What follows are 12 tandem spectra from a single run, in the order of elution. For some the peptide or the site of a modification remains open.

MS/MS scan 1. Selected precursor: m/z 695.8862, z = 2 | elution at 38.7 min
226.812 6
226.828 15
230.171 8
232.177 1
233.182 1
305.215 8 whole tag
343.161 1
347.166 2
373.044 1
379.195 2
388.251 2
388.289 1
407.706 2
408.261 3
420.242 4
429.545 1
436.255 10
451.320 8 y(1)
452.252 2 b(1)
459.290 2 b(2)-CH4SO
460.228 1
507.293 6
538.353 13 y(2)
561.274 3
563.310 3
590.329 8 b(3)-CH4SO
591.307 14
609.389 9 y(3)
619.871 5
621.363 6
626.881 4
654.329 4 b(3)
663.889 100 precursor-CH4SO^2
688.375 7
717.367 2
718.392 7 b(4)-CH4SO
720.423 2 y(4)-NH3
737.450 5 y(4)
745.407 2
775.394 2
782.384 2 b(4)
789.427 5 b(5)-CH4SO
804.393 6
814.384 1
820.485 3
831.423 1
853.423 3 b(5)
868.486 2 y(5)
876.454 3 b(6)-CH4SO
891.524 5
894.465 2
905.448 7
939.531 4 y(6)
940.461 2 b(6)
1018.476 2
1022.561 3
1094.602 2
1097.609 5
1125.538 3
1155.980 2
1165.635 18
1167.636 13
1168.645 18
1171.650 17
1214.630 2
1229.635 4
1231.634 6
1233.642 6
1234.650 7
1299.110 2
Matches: {"[TMTpro]-M[Oxidation]AMQASK[TMTpro]": "55%", "[TMTpro]-MAM[Oxidation]QASK[TMTpro]": "35%"}

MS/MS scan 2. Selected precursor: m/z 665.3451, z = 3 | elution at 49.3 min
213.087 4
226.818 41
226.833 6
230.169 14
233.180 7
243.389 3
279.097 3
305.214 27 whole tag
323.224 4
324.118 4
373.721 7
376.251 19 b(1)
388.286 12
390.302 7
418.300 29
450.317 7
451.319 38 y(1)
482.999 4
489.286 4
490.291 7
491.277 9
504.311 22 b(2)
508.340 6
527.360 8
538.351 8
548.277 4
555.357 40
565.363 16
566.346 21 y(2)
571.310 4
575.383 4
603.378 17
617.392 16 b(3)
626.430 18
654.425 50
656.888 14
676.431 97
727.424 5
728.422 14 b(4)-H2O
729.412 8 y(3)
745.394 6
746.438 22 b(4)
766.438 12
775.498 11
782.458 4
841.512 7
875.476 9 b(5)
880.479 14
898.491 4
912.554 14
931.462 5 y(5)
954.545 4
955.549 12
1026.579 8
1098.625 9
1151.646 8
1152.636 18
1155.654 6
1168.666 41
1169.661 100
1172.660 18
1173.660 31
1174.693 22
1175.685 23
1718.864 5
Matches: {"[TMTpro]-AQIEETSSDYDK[TMTpro]": "99%"}
Chemical formula: C73[13C]14H138N16[15N]4O32
Explained intensity: 19%
Bonds covered: 9 of 11
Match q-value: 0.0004

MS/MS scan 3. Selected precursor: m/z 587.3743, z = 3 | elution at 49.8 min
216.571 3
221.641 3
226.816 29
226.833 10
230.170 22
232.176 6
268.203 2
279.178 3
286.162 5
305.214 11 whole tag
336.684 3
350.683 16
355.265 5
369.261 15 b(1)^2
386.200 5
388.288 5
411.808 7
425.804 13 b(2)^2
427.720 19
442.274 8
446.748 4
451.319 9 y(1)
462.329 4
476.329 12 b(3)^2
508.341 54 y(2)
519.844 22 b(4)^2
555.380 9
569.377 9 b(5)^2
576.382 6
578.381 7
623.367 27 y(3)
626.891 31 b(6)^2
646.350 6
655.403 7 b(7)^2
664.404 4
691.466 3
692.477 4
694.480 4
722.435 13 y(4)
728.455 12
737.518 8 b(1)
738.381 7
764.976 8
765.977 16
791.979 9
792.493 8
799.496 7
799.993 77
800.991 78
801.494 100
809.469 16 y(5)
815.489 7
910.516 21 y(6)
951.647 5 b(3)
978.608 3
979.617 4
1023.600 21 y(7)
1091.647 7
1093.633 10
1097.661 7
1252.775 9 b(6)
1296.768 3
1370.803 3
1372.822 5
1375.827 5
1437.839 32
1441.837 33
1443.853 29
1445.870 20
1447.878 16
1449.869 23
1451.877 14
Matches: {"[TMTpro]-K[TMTpro]ITSVDGK[TMTpro]": "99%"}
Chemical formula: C60[13C]21H141N13[15N]6O22
Explained intensity: 29%
Bonds covered: 7 of 7
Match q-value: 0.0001

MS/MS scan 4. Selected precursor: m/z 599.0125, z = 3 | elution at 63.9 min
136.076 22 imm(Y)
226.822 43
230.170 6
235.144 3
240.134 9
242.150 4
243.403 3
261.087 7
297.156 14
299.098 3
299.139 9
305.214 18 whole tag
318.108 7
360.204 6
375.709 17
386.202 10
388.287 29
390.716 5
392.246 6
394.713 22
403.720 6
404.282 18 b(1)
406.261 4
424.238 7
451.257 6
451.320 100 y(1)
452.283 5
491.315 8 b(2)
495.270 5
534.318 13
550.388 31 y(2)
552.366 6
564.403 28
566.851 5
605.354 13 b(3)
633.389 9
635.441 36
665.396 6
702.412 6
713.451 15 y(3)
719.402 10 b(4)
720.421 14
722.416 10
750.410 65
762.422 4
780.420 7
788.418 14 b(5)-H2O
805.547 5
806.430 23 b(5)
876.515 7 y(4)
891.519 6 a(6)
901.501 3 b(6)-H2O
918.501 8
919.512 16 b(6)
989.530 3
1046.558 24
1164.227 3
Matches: {"[TMTpro]-VSNNSLYYVK[TMTpro]": "99%"}
Chemical formula: C70[13C]14H133N15[15N]4O23
Explained intensity: 38%
Bonds covered: 9 of 9
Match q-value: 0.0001

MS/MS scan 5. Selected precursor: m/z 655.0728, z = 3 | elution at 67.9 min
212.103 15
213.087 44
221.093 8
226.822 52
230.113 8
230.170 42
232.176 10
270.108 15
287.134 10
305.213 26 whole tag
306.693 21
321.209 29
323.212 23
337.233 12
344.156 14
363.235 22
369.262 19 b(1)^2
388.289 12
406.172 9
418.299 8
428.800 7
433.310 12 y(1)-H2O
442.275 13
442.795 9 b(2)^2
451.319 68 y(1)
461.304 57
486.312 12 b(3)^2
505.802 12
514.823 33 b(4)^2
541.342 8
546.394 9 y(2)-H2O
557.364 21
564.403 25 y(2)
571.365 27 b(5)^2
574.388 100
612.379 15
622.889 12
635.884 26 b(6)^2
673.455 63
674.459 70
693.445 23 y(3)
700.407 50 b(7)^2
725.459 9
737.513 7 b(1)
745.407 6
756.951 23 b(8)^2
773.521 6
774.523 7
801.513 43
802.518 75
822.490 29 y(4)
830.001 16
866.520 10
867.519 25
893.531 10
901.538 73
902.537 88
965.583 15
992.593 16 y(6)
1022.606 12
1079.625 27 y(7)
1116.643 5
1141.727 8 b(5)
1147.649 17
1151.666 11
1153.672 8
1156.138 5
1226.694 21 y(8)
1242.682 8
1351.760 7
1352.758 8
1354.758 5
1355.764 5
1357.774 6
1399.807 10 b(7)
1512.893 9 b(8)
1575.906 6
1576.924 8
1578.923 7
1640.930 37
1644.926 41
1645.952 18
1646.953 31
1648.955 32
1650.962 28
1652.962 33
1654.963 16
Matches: {"[TMTpro]-K[TMTpro]FSGIEELK[TMTpro]": "99%"}
Chemical formula: C72[13C]21H154N14[15N]6O24
Explained intensity: 25%
Bonds covered: 8 of 8
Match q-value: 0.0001

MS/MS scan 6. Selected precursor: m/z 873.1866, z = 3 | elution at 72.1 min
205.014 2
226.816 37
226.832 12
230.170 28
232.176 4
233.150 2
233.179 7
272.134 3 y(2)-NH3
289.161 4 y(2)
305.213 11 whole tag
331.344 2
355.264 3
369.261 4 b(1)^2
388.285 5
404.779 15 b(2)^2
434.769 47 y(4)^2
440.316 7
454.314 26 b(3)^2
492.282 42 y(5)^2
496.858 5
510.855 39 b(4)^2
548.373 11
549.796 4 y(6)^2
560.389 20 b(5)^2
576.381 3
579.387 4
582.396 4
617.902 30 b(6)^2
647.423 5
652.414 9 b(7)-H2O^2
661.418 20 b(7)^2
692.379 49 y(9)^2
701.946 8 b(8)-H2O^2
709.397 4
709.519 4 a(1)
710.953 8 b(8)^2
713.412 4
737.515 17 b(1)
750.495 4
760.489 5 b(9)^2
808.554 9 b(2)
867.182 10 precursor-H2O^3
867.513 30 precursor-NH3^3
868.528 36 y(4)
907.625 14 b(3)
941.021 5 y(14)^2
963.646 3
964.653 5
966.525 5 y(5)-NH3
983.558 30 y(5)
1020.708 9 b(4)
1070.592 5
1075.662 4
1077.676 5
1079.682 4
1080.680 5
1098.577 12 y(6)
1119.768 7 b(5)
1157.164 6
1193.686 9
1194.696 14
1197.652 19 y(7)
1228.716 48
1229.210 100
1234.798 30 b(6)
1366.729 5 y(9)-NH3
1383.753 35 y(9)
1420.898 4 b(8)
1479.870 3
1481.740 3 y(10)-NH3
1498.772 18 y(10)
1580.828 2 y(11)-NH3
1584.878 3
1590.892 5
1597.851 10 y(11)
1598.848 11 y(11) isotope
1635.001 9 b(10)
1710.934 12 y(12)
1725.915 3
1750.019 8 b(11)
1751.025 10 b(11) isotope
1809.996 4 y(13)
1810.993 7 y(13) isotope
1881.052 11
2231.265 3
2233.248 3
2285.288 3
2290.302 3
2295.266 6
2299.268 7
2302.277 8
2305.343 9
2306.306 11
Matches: {"[TMTpro]-K[TMTpro]AVLVDSVVDDK[TMTpro]FNR": "99%"}
Chemical formula: C99[13C]21H200N24[15N]6O33
Explained intensity: 62%
Bonds covered: 12 of 14
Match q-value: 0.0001

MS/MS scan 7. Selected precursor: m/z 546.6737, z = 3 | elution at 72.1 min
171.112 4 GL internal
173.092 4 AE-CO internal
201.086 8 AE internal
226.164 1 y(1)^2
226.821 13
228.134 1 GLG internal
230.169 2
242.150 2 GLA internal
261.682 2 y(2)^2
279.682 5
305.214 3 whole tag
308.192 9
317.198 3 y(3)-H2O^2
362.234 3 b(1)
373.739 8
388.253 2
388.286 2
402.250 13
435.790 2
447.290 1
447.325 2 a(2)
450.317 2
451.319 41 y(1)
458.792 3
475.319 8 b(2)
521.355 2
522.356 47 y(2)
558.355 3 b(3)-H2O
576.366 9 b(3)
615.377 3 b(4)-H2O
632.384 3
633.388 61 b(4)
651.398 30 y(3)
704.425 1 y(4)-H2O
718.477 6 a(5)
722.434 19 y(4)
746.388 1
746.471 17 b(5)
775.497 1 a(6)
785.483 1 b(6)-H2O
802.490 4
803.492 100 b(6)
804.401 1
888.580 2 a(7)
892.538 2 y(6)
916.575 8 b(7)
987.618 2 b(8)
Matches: {"[TMTpro]-GLTGLGLAEAK[TMTpro]": "99%"}
Chemical formula: C61[13C]14H130N14[15N]4O21
Explained intensity: 85%
Bonds covered: 10 of 10
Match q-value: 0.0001

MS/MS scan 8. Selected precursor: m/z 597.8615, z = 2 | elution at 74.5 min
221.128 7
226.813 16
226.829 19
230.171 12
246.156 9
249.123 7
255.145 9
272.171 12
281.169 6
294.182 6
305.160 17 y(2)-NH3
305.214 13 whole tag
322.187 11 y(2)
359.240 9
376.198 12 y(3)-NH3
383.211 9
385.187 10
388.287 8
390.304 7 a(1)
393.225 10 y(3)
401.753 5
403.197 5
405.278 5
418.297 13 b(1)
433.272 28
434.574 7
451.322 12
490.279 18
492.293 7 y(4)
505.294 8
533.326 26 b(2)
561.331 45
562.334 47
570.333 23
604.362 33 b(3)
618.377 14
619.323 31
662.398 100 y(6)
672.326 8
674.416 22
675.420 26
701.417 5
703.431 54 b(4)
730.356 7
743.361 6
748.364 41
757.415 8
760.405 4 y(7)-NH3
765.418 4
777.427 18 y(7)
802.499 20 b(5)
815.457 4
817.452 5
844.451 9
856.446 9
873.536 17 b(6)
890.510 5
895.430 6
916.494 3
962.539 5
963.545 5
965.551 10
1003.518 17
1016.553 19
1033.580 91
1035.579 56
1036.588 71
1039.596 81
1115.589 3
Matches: {"[TMTpro]-LDAVVAFR": "99%"}
Chemical formula: C49[13C]7H92N12[15N]2O14
Explained intensity: 28%
Bonds covered: 6 of 7
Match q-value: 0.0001
Probable co-eluting peptide: [TMTpro]-AELM[Oxidation]AVLAHAGMTR, charge 3, m/z 597.66; its peaks: 505.294: b(2), 618.377: b(3), 672.326: y(6), 743.361: y(7), 765.418: b(4), 856.446: y(8)

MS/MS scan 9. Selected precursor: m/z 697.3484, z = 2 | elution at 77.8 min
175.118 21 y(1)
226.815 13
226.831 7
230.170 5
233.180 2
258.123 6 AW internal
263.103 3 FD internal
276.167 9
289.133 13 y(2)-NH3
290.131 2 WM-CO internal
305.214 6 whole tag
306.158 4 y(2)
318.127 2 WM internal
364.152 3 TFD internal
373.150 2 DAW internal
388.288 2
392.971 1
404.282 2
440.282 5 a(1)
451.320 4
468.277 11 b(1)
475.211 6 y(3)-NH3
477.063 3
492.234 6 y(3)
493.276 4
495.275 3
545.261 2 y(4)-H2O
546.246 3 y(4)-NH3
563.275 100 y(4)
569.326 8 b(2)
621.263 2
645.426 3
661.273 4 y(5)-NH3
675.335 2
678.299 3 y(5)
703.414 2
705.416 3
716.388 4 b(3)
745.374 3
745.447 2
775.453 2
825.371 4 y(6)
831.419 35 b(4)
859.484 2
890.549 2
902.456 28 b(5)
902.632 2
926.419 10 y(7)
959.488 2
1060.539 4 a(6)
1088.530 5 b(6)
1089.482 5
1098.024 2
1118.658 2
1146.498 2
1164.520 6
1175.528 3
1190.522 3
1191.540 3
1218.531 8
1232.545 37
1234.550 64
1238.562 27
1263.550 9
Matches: {"[TMTpro]-YTFDAWMR": "99%"}
Chemical formula: C59[13C]7H93N13[15N]2O16S
Explained intensity: 54%
Bonds covered: 7 of 7
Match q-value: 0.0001

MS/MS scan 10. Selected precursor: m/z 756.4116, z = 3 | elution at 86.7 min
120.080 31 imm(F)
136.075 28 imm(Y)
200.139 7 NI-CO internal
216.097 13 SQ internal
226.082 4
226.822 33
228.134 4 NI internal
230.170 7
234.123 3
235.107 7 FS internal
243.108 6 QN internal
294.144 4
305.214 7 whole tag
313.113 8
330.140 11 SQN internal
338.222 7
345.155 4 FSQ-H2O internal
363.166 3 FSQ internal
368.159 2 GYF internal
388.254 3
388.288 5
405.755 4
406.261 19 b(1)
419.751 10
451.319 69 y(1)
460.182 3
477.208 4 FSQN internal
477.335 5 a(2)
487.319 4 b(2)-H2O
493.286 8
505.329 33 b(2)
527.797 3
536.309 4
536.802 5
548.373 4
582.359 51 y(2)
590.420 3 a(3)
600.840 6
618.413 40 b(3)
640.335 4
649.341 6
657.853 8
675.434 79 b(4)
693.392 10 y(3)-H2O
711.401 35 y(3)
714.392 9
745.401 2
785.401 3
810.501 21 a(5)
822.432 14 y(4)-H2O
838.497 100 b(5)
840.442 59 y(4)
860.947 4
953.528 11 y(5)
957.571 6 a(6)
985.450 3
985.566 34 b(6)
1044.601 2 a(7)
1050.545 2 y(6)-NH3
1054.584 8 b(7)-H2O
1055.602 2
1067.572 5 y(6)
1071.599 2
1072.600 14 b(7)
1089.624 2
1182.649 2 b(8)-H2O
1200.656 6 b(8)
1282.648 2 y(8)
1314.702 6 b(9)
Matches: {"[TMTpro]-TVIGYFSQNIEEMK[TMTpro]": "99%"}
Chemical formula: C90[13C]14H165N19[15N]4O30S
Explained intensity: 82%
Bonds covered: 13 of 13
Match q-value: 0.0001

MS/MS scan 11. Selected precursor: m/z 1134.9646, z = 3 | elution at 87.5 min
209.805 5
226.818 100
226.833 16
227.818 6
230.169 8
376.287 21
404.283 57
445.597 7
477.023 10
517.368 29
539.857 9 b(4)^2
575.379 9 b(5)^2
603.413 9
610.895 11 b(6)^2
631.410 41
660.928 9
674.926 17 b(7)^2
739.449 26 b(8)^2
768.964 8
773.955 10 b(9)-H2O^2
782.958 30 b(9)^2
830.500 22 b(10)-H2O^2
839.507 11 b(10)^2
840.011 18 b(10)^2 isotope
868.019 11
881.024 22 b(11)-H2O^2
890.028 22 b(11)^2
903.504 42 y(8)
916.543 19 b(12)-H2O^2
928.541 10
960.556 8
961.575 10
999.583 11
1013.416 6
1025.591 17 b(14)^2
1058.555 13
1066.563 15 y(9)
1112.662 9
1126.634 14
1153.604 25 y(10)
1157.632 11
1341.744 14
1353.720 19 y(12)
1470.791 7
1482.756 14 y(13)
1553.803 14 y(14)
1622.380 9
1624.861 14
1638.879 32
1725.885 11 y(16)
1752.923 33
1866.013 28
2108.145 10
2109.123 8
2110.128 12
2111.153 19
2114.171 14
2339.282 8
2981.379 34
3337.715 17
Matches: {"[TMTpro]-LK[TMTpro]VEAAQESLTAAESLSYPTLNFVGR": "98%"}
Chemical formula: C140[13C]14H250N34[15N]4O47
Explained intensity: 36%
Bonds covered: 14 of 25
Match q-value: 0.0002

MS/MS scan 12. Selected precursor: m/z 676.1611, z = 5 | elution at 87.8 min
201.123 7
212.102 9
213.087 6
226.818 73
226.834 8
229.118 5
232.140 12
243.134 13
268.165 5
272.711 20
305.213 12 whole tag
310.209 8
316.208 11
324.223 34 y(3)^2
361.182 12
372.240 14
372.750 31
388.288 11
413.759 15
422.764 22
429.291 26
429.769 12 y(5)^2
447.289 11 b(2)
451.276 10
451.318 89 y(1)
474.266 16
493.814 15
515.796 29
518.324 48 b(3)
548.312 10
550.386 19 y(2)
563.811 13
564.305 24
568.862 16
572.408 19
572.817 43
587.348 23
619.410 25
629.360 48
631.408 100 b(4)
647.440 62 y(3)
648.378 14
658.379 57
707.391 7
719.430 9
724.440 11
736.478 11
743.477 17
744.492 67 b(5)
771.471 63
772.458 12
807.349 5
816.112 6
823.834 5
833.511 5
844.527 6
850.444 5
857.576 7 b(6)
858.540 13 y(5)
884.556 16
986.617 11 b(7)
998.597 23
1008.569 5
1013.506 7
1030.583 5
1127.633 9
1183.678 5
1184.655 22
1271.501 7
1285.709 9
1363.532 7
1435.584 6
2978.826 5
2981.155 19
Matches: {"[TMTpro]-AAALILEVAGGEAYADHHDFYPNPVK[TMTpro]": "90%"}
Chemical formula: C143[13C]14H236N34[15N]4O44
Explained intensity: 33%
Bonds covered: 10 of 25
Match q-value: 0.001

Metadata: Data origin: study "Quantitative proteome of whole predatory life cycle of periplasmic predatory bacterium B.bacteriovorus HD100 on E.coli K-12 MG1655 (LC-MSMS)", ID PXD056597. The sample analysed here came from Bdellovibrio bacteriovorus HD100. Sample conditions: strain: HD100 and K-12 MG1655; material: cell pellet; genotype: wild type; medium: Ca/HEPES buffer. The digesting enzyme was trypsin. The instrument in this experiment was Orbitrap Fusion Lumos.